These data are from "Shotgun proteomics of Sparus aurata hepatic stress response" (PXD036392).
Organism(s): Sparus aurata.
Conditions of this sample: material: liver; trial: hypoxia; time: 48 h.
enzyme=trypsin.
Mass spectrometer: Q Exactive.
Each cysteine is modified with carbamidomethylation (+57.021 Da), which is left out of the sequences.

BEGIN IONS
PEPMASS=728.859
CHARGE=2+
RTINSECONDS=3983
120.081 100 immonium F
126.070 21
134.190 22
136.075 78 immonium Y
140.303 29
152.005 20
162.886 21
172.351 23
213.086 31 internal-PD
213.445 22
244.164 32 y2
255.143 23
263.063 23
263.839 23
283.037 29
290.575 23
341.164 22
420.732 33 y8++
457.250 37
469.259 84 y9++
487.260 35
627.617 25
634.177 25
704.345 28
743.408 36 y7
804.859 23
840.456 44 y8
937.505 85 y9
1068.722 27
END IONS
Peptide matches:
  GSYPDPPPSAPFPK [90%]
Elemental formula: C69H97N15O20 | Theoretical neutral mass: 1455.7034 Da | Matched intensity: 51% | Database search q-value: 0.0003 | From protein: Galactocerebrosidase (GALC, A0A671XEL4) | Observed mass: 1455.703 Da